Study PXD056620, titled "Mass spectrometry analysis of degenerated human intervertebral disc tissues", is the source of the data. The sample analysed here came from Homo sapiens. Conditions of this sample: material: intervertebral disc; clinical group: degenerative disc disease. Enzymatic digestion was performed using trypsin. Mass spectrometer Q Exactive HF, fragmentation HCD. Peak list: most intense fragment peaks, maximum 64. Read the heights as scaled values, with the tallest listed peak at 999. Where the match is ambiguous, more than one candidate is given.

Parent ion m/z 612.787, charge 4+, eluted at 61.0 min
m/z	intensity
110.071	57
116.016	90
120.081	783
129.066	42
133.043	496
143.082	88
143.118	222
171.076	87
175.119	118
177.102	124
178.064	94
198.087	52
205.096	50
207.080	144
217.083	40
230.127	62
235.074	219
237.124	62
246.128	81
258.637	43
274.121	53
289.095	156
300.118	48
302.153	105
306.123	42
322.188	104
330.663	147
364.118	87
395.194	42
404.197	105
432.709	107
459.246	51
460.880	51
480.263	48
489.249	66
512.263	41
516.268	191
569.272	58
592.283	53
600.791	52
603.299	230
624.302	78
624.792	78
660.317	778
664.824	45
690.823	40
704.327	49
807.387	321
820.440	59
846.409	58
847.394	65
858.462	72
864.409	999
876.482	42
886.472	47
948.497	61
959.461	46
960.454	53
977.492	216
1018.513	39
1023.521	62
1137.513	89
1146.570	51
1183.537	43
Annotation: 175.12 y1 +R | 322.19 y2 +F | 459.25 y3 +H | 230.13 y3²⁺ | 516.27 y4 +G | 258.64 y4²⁺ | 603.30 y5 +S | 302.15 y5²⁺ | 660.32 y6 +G | 330.66 y6²⁺ | 807.39 y7 +F | 404.20 y7²⁺ | 864.41 y8 +G | 432.71 y8²⁺ | 977.49 y9 +L | 489.25 y9²⁺ | 1137.51 y10 +C(cam) | 569.27 y10²⁺ | 235.07 b2 +M(ox)S | 364.12 b3 +E | 1023.52 b9 | 512.26 b9²⁺ | 1183.54 b10 +C(cam) | 592.28 b10²⁺ | 395.19 y7-H2O²⁺ | 846.41 y8-H2O | 847.39 y8-NH3 | 960.45 y9-NH3 | 171.08 b2-CH4SO | 300.12 b3-CH4SO | 207.08 a2 | 177.10 internal GF-CO | 205.10 internal GF | 217.08 internal SE | 246.13 internal LC(cam)-CO | 274.12 internal LC(cam) | 289.10 internal C(cam)Q | 110.07 imm(H) | 120.08 imm(F) | 133.04 imm(C(cam))
First choice: M(ox)SESGFK(me)LLC(cam)QC(cam)LGFGSGHFR
Confidence: 80%
Precursor neutral mass: 2447.119 Da